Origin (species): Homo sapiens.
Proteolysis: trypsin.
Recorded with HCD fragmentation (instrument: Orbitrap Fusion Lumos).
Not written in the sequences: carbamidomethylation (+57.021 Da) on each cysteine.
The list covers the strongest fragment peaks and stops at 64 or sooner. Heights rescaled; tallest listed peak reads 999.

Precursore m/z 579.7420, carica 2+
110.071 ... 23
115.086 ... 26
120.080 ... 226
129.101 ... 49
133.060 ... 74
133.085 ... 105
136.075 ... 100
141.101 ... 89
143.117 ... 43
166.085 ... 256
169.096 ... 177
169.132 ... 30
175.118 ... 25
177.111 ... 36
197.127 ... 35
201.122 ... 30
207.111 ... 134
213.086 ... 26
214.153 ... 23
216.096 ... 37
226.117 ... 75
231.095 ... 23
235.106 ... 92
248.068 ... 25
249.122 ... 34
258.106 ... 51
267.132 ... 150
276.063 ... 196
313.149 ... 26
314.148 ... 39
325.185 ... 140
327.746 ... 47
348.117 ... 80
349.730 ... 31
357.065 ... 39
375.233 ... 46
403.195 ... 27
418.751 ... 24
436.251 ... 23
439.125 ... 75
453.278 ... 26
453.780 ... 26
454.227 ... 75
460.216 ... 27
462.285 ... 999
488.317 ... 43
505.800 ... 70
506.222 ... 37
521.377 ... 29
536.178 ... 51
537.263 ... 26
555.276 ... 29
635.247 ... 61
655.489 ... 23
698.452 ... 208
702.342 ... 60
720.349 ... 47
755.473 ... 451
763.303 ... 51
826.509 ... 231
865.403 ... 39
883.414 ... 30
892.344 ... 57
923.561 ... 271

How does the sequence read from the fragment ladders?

The precursor, m/z 579.7420 with charge state 2+, has neutral mass 1157.469 Da.

Beginning at water plus a proton (19.018), read the y ions from the C-terminus:
y1 166.085: +147.067 = F
y2 267.132: +101.047 = T
y(n) 720.349: +453.217 = a gap, not read here
y(n) 883.414: +163.065 = Y
Interval from the last y ion to the full peptide (MH+): 275.06 = perhaps C(+57.02) + D (order unknown)

b ions: N-terminus first, starting mass one proton (1.007):
b2 276.063: +275.056 = perhaps C(+57.02) + D (order unknown)
b3 439.125: +163.062 = Y
b4 536.178: +97.053 = P
b5 635.247: +99.069 = V
b6 763.303: +128.056 = Q
b7 892.344: +129.041 = E
From the last b ion up to MH+ less water: 248.12 = perhaps F + T (order unknown)

Result: <gap 275.056>YPVQETF, incomplete where a mass is shown.

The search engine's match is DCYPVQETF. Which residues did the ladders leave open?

Gap 275.056 -> DC[Carbamidomethyl] (275.058)
Peptide mass: 1157.470 Da (calculated).

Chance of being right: 99%
Peak identities: 120.080 -> Imm-F; 136.075 -> Imm-Y; 166.085 -> y1; 248.068 -> a2; 249.122 -> y2-H2O; 267.132 -> y2; 276.063 -> b2; 325.185 -> internal PVQ; 439.125 -> b3; 454.227 -> internal PVQE; 506.222 -> y4-H2O; 536.178 -> b4; 555.276 -> internal PVQET; 635.247 -> b5; 702.342 -> y6-H2O; 720.349 -> y6; 763.303 -> b6; 865.403 -> y7-H2O; 883.414 -> y7; 892.344 -> b7